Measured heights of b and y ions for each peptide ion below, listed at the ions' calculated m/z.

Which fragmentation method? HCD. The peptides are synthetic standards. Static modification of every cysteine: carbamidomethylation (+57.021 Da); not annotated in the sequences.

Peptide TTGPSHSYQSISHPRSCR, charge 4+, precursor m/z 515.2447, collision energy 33
  203.1026; 150 (b(2)+)
  260.1241; 10 (b(3)+)
  338.1714; 50 (y(5)++)
  406.7008; 30 (y(6)++)
  450.2169; 100 (y(7)++)
  506.7589; 80 (y(8)++)
  538.9233; 250 (y(13)+++)
  550.2749; 310 (y(9)++)
  567.9340; 70 (y(14)+++)
  600.2849; 150 (y(15)+++)
  614.3042; 260 (y(10)++)
  619.2921; 999 (y(16)+++)
  652.9746; 230 (y(17)+++)
  675.3355; 20 (y(5)+)
  695.8359; 260 (y(11)++)
  739.3519; 549 (y(12)++)
  807.8813; 130 (y(13)++)
  851.3973; 200 (y(14)++)

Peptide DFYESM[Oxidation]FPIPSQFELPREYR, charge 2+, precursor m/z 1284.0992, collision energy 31
  175.1190; 415 (y(1)+)
  263.1026; 94 (b(2)+)
  338.1823; 999 (y(2)+)
  426.1660; 226 (b(3)+)
  555.2086; 207 (b(4)+)
  642.2406; 170 (b(5)+)
  711.3622; 339 (y(11)++)
  720.3787; 226 (y(5)+)
  789.2760; 75 (b(6)+)
  816.4307; 584 (y(13)++)
  833.4628; 547 (y(6)+)
  889.9648; 302 (y(14)++)
  936.3444; 94 (b(7)+)
  1006.9986; 490 (y(16)++)
  1226.5857; 622 (y(19)++)
  1421.7172; 207 (y(11)+)

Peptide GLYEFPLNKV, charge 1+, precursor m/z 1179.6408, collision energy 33
  171.1128; 30 (b(2)+)
  246.1812; 110 (y(2)+)
  334.1761; 340 (b(3)+)
  360.2242; 290 (y(3)+)
  463.2187; 250 (b(4)+)
  473.3082; 50 (y(4)+)
  570.3610; 999 (y(5)+)
  610.2871; 80 (b(5)+)
  707.3399; 70 (b(6)+)
  717.4294; 260 (y(6)+)
  820.4240; 50 (b(7)+)
  846.4720; 30 (y(7)+)
  934.4669; 20 (b(8)+)
  1009.5353; 40 (y(8)+)

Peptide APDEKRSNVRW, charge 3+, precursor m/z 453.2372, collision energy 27
  169.0972; 49 (b(2)+)
  284.1241; 24 (b(3)+)
  473.2725; 146 (y(7)++)
  537.7938; 268 (y(8)++)
  595.3073; 999 (y(9)++)
  643.8336; 756 (y(10)++)